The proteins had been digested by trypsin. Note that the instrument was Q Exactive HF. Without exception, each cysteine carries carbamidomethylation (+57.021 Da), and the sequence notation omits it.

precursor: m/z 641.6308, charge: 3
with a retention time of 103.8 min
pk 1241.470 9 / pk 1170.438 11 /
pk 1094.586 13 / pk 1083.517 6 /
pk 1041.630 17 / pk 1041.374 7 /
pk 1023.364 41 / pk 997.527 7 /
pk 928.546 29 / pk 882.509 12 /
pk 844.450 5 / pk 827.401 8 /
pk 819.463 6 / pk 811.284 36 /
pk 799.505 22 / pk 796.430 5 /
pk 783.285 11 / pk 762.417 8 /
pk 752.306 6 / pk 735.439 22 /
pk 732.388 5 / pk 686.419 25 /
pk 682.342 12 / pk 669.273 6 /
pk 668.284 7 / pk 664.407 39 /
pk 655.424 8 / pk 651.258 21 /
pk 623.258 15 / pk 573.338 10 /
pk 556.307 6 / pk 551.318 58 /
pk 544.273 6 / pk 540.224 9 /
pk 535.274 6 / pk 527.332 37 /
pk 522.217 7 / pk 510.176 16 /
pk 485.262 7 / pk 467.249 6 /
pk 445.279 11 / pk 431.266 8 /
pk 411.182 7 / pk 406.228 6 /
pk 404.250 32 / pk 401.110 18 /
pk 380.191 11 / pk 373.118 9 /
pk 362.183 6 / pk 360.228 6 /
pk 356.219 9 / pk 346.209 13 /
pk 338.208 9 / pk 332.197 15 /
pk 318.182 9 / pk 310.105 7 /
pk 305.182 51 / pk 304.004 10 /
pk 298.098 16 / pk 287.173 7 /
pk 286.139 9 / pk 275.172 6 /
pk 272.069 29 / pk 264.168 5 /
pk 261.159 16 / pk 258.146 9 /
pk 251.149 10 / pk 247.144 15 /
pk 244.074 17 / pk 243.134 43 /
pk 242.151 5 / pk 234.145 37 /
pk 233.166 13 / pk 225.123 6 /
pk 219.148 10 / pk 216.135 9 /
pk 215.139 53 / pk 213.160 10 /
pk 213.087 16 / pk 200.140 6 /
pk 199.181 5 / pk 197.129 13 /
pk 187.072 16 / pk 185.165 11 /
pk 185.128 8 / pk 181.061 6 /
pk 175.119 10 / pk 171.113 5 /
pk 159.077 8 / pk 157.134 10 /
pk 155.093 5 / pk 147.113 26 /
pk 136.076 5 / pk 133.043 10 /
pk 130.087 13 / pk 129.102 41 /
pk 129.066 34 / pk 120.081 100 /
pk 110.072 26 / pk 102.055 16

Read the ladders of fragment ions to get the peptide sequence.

The precursor m/z of 641.6308 at charge 3+ translates to a neutral mass of 1921.871 Da.

y-ion ladder, read starting at the C-terminus, from H2O plus a proton (19.018):
y1 147.113: +128.095 = K
y2 234.145: +87.032 = S
y3 305.182: +71.037 = A
y4 404.250: +99.068 = V
y5 551.318: +147.068 = F
y6 664.407: +113.089 = L/I
y7 735.439: +71.032 = A
y8 882.509: +147.070 = F
y9 997.527: +115.018 = D
y10 1094.586: +97.059 = P
Subtracting the last y ion from MH+: 828.29 = a stretch that the mass alone does not identify

Reading, N- to C-terminus: {828.29}PDFALFVASK (unresolved stretches are given as masses). Mass does not tell L from I, so L stands for either.

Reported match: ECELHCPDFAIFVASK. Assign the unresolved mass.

- EC(cam)ELHC(cam): calculated 828.289, observed 828.29
Peptide mass: 1921.870 Da (calculated).

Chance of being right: 99%
Peak labels: {"102.055": "a1", "110.072": "immonium H", "120.081": "immonium F", "129.102": "y1-18", "130.087": "y1-17", "133.043": "immonium C(cam)", "147.113": "y1", "157.134": "AI-28 internal", "159.077": "AS internal", "171.113": "VA internal", "185.128": "AI internal", "213.087": "PD internal", "216.135": "y2-18", "219.148": "FV-28 internal", "233.166": "IF-28 internal", "234.145": "y2", "247.144": "FV internal", "251.149": "LH internal", "258.146": "VAS internal", "261.159": "IF internal", "272.069": "b2-18", "287.173": "y3-18", "298.098": "HC internal", "305.182": "y3", "318.182": "FVA internal", "332.197": "FAI internal", "360.228": "IFV internal", "362.183": "ELH-18 internal", "373.118": "CPD internal", "380.191": "ELH internal", "401.110": "b3-18", "404.250": "y4", "411.182": "LHC internal", "431.266": "AIFV internal", "510.176": "HCPD internal", "540.224": "CELH internal", "544.273": "PDFAI internal", "551.318": "y5", "651.258": "b5-18", "664.407": "y6", "735.439": "y7", "811.284": "b6-18", "882.509": "y8", "997.527": "y9", "1023.364": "b8-18", "1041.374": "b8", "1094.586": "y10", "1170.438": "b9-18", "1241.470": "b10-18"}
Further peaks fit a co-eluting peptide: EIIEILQVAQK, 2+, precursor 642.38. Ions: b2 243.134, y2 275.172, y3 346.209, b3 356.219, y4 445.279, b4 485.262, y5 573.338, y6 686.419, y7 799.505, y8 928.546, y9 1041.630